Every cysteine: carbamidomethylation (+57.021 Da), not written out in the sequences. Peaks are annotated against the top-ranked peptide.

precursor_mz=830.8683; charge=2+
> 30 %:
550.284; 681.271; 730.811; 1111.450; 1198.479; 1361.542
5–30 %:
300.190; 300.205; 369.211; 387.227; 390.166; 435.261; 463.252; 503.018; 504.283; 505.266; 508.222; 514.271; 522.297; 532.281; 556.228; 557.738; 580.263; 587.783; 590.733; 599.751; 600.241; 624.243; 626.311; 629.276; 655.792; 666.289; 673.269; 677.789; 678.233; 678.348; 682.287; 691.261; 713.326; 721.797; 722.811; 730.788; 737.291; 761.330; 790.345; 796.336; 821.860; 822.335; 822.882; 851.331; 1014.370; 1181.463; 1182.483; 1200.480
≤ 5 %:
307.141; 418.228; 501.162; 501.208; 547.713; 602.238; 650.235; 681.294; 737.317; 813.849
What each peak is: 307.141 -> y2 | 508.222 -> y4 | 737.291 -> y6 | 851.331 -> y7 | 1111.450 -> y9 | 556.228 -> y9++ | 1198.479 -> y10 | 599.751 -> y10++ | 1361.542 -> y11 | 681.271 -> y11++ | 730.811 -> y12++ | 300.190 -> b3 | 463.252 -> b4 | 550.284 -> b5 | 547.713 -> y9-NH3++ | 1181.463 -> y10-NH3 | 590.733 -> y10-H2O++ | 721.797 -> y12-H2O++ | 532.281 -> b5-H2O | 435.261 -> a4 | 821.860 -> p-H2O++
Ranking:
- SIVYSPYNNDNSCK (99%)
Mods: only the fixed ones; Mass error: +1.3 ppm; Intensity explained: 62%; Bonds covered: 8 of 13; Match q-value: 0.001; Observed mass: 1659.722 Da; Termini: one end was not made by the enzyme

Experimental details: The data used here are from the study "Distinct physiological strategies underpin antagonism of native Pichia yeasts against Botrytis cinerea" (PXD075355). Organisms in this study: Pichia kudriavzevii and Pichia kluyveri. Experimental condition: material: cells from culture; treatment: mono-culture. Protease: trypsin. Acquisition instrument: timsTOF Pro.